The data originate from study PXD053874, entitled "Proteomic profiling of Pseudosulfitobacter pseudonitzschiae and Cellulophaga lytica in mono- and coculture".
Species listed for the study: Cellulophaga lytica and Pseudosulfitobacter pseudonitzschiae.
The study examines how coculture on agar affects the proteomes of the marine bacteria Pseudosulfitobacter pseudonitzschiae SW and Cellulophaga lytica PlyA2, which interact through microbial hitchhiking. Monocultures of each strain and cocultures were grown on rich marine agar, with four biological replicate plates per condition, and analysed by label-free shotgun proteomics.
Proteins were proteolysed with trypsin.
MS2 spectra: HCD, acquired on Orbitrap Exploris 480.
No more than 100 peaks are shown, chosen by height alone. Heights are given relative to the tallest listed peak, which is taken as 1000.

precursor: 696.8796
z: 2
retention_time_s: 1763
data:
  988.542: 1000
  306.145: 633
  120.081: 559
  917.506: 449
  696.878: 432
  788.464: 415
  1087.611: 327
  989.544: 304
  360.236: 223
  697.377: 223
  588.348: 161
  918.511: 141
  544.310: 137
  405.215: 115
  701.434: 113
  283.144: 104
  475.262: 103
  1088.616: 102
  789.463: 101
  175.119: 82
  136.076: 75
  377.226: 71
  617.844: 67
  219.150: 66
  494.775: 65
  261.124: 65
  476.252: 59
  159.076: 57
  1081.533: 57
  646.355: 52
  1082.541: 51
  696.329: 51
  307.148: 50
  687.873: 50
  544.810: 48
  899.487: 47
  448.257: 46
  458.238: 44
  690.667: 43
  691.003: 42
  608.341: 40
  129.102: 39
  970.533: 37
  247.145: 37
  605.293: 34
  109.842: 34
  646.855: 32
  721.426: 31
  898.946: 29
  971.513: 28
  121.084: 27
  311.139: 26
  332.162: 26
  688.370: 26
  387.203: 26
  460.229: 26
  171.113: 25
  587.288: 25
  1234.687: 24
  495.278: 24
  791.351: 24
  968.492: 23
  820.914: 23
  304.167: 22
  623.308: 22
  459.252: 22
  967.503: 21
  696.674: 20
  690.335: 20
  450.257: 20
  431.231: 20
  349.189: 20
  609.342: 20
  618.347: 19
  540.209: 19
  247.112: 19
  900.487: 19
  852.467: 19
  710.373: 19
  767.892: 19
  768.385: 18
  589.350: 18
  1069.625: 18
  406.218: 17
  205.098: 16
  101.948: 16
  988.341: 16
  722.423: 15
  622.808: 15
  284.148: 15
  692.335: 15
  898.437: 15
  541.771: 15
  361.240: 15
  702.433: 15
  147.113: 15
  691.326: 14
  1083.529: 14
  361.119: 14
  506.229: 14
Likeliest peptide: TGFVAESLLDGKR (prob. 0.99)
Formula: C61H101N17O20 | Calculated monoisotopic mass: 1391.7409 Da | Matched intensity: 82% | Bond coverage: 11 of 12 | From protein: Uncharacterized protein (Celly_0074, F0RFG7) | Protein positions: 24-36 | Protein's organism: Cellulophaga lytica | Order not fixed by the main ion series: G11-K12
Ions assigned:
175.12: y1 +R
360.24: y3 +GK
475.26: y4 +D
588.35: y5 +L
701.43: y6 +L
788.46: y7 +S
917.51: y8 +E
459.25: y8++
988.54: y9 +A
494.78: y9++
1087.61: y10 +V
544.31: y10++
1234.69: y11 +F
617.84: y11++
646.36: y12++ +G
159.08: b2 +TG
306.15: b3 +F
405.22: b4 +V
476.25: b5 +A
605.29: b6 +E
970.53: y9-H2O
971.51: y9-NH3
387.20: b4-H2O
458.24: b5-H2O
587.29: b6-H2O
448.26: a5
687.87: parent-H2O++
696.88: parent++
171.11: internal VA
205.10: internal GF
219.15: internal FV-CO
247.15: internal FV
304.17: internal GFV
120.08: imm F
121.08: imm F isotope
307.15: b3 isotope
361.24: y3 isotope
406.22: b4 isotope
495.28: y9++ isotope
544.81: y10++ isotope
589.35: y5 isotope
618.35: y11++ isotope
646.86: y12++ isotope
688.37: parent-H2O++ isotope
697.38: parent++ isotope
702.43: y6 isotope
789.46: y7 isotope
918.51: y8 isotope
989.54: y9 isotope
1088.62: y10 isotope